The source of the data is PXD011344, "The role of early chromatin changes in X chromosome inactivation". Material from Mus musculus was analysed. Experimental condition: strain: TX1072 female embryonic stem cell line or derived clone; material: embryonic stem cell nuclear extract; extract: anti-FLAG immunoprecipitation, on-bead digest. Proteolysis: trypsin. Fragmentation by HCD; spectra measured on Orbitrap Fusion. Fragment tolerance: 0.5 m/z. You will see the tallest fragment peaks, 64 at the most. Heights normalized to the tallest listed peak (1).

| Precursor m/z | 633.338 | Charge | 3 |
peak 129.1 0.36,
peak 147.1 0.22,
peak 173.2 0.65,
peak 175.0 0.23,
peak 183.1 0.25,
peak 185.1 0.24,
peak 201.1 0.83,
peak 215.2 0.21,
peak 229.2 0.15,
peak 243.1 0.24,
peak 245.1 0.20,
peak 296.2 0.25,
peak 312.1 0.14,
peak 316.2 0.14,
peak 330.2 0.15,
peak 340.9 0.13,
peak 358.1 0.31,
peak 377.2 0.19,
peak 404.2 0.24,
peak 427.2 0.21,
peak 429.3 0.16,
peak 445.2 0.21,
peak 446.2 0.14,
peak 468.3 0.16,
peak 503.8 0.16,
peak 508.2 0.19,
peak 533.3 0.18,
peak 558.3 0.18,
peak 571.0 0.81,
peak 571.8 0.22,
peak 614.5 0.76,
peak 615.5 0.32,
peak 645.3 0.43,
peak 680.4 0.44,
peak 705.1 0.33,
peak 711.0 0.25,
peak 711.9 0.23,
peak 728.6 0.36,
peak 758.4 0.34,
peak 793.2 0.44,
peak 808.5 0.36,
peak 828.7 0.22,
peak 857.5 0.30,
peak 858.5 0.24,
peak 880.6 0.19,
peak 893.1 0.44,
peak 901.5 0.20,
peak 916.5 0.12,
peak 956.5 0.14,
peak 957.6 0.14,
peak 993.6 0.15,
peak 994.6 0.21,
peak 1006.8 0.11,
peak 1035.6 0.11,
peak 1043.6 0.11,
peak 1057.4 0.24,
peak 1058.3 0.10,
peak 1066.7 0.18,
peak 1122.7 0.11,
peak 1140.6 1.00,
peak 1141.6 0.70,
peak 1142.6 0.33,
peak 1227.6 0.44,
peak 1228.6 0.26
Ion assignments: 147.1 -> y1 | 377.2 -> y3 | 508.2 -> y4 | 645.3 -> y5 | 857.5 -> y7 | 429.3 -> y7 2+ | 956.5 -> y8 | 1043.6 -> y9 | 1227.6 -> y11 | 614.5 -> y11 2+ | 728.6 -> y13 2+ | 793.2 -> y14 2+ | 893.1 -> y16 2+ | 201.1 -> b2 | 558.3 -> b5 | 129.1 -> y1-H2O | 183.1 -> b2-H2O | 296.2 -> b3-H2O | 173.2 -> a2 | 571.0 -> y10 2+ or b11 2+ | 758.4 -> y6 or b7 | 1140.6 -> y10 or b11 | 1228.6 -> y11 13C
Assignment: ISLEDLSPSVVLHMTEK (secure, 99%)
Mods: none
Elemental formula: C83H140N20O28S
Share of listed intensity explained: 51%
Cleavages seen: 13 of 16
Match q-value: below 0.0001
Precursor neutral mass: 1896.992 Da
Stretches of unproven order: S7-P8, V11-L12, T15-E16